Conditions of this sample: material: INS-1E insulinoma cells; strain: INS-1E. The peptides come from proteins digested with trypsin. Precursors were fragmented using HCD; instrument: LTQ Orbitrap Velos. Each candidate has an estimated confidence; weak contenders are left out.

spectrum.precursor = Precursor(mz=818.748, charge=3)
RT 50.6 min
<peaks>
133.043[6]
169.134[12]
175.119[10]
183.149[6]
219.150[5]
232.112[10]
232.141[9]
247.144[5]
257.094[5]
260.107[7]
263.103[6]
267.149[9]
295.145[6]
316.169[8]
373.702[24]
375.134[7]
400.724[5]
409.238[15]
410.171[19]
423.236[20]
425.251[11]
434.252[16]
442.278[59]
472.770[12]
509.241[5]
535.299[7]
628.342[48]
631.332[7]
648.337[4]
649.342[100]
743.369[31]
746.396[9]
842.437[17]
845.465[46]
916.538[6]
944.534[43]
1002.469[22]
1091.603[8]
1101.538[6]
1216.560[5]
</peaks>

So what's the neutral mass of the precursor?
2453.222 Da. Working: subtract the proton mass 1.00728 from the m/z, then multiply by 3.

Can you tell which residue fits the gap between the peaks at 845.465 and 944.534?
The gap comes to 99.069. The residue that fits is valine (V), residue mass 99.068.

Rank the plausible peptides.
[iTRAQ8plex]-ETNPVVFFDVC[Carbamidomethyl]VDGEPLGR (99%)

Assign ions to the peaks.
y1 = 175.119; y2 = 232.141; y4 = 442.278; y6 = 628.342; y7 = 743.369; y8 = 842.437; y9 = 1002.469; y10 = 1101.538; y11 = 1216.560; b1 = 434.252; b2 = 535.299; b3 = 649.342; b4 = 746.396; b5 = 845.465; b6 = 944.534; b7 = 1091.603; y4-17 = 425.251; b3-18 = 631.332; a6 = 916.538; internal VF-28 = 219.150; internal VC[Carbamidomethyl]-28 = 232.112; internal VF = 247.144; internal VC[Carbamidomethyl] = 260.107; internal FD = 263.103; internal FF-28 = 267.149; internal FF = 295.145; internal DVC[Carbamidomethyl] = 375.134; internal FFD = 410.171; internal VFFD = 509.241; immonium C(cam) = 133.043

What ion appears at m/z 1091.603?
You are looking at b7 at m/z 1091.603, which corresponds to the first 7 residues (ETNPVVF), charge 1+.